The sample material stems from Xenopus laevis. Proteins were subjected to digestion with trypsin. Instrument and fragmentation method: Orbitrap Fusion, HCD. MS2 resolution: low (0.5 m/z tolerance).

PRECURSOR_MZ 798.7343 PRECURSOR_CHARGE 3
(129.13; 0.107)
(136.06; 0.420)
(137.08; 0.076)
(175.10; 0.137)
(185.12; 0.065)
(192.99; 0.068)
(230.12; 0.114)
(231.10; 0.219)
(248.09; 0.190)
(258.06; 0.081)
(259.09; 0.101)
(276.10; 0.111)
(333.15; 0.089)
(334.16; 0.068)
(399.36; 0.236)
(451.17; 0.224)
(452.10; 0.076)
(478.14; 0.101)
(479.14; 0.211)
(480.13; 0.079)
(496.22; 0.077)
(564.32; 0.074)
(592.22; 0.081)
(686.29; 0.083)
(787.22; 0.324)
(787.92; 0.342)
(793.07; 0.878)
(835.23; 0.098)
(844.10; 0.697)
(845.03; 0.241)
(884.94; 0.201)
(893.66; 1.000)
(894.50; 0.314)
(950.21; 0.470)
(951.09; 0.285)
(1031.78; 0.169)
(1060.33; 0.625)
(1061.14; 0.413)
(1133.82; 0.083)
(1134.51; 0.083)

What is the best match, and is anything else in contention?
QFGYIVLTTSAGIMDHEEARR
Match confidence: firm

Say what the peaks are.
ion	m/z
imm Y	136.06
y1	175.10
a2	248.09
b2-H2O	258.06
b2-NH3	259.09
b2	276.10
b3	333.15
y6(2+) or y10-H2O(3+)	399.36
b4-H2O	478.14
b4-NH3	479.14
b4-NH3 13C	480.13
b4	496.22
b5-NH3	592.22
y12(2+)	686.29
y14(2+)	787.22
precursor-H2O(3+)	793.07
y15(2+)	844.10
y16-NH3(2+) or y16-H2O(2+)	884.94
y16(2+)	893.66
y17(2+)	950.21
y18(2+)	1031.78
y19(2+)	1060.33
y20(2+)	1133.82

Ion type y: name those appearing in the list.
y1, y12, y14, y15, y16, y17, y18, y19 and y20.

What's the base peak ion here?
m/z 893.66 is due to y16(2+), that is, the last 16 residues (VLTTSAGIMDHEEARR), charge 2+.

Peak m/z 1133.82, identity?
Identity of m/z 1133.82: y20(2+) - the last 20 residues (FGYIVLTTSAGIMDHEEARR), charge 2+.

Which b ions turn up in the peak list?
b2, b3 and b4.